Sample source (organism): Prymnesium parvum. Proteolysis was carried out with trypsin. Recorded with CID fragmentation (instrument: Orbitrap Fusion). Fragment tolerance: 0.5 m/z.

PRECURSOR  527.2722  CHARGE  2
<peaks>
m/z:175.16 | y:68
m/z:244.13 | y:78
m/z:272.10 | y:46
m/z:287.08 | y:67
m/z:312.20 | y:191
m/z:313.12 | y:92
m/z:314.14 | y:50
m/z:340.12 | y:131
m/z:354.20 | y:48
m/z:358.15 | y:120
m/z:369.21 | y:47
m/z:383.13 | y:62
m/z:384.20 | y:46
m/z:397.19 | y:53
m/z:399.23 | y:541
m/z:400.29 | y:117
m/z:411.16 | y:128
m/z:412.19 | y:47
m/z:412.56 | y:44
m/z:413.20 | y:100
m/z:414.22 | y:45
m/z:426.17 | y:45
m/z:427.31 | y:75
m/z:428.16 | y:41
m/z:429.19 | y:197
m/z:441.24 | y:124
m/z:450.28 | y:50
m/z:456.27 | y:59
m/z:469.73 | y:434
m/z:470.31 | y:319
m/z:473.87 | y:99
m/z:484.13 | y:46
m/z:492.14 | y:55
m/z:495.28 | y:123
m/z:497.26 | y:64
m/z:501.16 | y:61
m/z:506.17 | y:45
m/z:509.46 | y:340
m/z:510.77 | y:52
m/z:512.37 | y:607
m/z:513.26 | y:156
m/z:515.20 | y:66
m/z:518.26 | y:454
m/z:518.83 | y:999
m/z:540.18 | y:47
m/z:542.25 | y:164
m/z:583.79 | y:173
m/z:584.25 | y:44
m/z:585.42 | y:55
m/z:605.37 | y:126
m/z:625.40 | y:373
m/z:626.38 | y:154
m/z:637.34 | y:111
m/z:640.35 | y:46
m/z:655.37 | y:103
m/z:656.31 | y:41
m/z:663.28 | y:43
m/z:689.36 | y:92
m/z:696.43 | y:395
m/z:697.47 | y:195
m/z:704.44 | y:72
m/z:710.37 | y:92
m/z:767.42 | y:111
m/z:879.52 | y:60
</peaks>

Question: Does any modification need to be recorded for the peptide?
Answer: Negative.

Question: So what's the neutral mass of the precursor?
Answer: The value is 1052.530 Da, the product of (m/z − 1.00728) and 2.

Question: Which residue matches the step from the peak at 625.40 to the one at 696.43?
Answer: The peaks are 71.03 apart, matching alanine (A) with residue mass 71.04.

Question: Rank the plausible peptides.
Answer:
* DGGGAALLSHR (0.99)

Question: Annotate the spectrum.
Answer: 175.16: y1; 312.20: y2; 399.23: y3; 512.37: y4; 625.40: y5; 696.43: y6; 767.42: y7; 441.24: y9²⁺; 469.73: y10²⁺; 287.08: b4; 358.15: b5; 429.19: b6; 542.25: b7; 655.37: b8; 879.52: b10; 495.28: y4-NH3; 340.12: b5-H2O; 411.16: b6-H2O; 637.34: b8-H2O; 518.26: p-H2O²⁺; 400.29: y3 isotope; 412.19: b6-H2O isotope; 513.26: y4 isotope; 626.38: y5 isotope; 656.31: b8 isotope; 697.47: y6 isotope